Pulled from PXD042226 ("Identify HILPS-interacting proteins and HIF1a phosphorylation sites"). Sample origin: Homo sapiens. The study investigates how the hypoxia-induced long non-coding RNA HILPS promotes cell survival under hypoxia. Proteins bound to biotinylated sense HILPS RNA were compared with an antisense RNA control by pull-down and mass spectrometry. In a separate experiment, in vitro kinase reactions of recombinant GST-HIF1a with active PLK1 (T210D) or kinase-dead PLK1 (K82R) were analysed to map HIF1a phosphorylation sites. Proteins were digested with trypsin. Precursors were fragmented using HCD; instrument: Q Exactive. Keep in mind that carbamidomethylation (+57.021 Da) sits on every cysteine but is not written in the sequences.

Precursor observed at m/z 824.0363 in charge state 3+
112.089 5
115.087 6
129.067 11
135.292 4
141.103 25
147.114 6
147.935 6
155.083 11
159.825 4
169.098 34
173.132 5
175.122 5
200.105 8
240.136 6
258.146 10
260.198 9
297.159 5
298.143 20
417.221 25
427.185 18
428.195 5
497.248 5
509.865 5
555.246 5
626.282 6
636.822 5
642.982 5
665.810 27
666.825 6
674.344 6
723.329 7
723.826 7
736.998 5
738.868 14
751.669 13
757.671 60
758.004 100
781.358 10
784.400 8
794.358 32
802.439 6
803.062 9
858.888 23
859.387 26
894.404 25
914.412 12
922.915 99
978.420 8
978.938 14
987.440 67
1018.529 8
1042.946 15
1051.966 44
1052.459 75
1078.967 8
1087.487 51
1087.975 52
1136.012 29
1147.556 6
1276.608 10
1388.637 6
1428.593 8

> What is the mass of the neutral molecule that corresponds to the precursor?
Computed: 2469.087 Da. Method: (m/z − 1.00728) × 3.

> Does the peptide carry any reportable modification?
Nope.

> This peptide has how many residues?
24 residues in total.

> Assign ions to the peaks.
175.122 = y1 +R; 417.221 = y3 +NQ; 665.810 = y11^2; 723.329 = y12^2 +D; 794.358 = y14^2 +AA; 858.888 = y15^2 +E; 894.404 = y16^2 +A; 922.915 = y17^2 +G; 987.440 = y18^2 +E; 1051.966 = y19^2 +E; 1087.487 = y20^2 +A; 1136.012 = y21^2 +P; 757.671 = y21^3; 781.358 = y22^3 +A; 129.067 = b2 +AG; 200.105 = b3 +A; 297.159 = b4 +P; 497.248 = b6 +AE; 626.282 = b7 +E; 914.412 = y8-H2O; 978.420 = y18-H2O^2; 978.938 = y18-NH3^2; 1042.946 = y19-H2O^2; 1078.967 = y20-NH3^2; 141.103 = int. AP-CO; 169.098 = int. AP; 240.136 = int. APA; 298.143 = int. PAE; 427.185 = int. PAEE; 555.246 = int. PAEEGA; 112.089 = imm R-NH3; 723.826 = y12^2 M+1; 758.004 = y21^3 M+1; 859.387 = y15^2 M+1; 1052.459 = y19^2 M+1

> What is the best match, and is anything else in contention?
AGAPAEEGAEAADNQREEAADNQR [very high]